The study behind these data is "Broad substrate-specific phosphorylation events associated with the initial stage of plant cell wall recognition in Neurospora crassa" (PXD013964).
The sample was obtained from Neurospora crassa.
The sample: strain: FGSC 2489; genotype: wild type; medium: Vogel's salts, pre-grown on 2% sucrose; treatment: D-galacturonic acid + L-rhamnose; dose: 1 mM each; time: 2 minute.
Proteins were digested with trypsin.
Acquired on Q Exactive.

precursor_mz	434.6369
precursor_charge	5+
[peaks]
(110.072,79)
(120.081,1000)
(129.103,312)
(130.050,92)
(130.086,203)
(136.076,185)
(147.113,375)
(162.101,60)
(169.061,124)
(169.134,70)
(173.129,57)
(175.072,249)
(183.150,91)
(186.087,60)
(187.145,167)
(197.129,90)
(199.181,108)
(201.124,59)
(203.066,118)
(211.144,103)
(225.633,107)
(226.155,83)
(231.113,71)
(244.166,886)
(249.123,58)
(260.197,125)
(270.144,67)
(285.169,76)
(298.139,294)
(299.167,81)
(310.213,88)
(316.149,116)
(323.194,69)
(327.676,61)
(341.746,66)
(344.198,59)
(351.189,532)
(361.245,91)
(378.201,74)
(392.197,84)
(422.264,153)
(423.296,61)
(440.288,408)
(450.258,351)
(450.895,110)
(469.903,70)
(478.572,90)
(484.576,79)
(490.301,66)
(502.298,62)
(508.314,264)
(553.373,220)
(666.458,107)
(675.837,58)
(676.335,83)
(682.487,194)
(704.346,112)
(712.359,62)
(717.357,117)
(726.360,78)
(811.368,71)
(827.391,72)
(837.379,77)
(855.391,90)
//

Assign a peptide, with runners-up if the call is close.
RGHVFGEEQRPGTPLFTIK
Conf.: 0.99

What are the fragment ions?
y1 (147.113), y2 (260.197), y3 (361.245), y4 (508.314), b3 (351.189), b4 (450.258), b4 2+ (225.633), b5 2+ (299.167), b6 2+ (327.676), b7 2+ (392.197), b12 2+ (675.837), b12 3+ (450.895), b13 2+ (726.360), b13 3+ (484.576), y1-H2O (129.103), y1-NH3 (130.086), y4-H2O (490.301), b13-H2O 2+ (717.357), a3 (323.194), a4 (422.264), int. PL-CO (183.150), int. PL (211.144), int. FT-H2O (231.113), int. FT (249.123), int. QR (285.169), imm H (110.072), imm F (120.081), b12 2+ M+1 (676.335)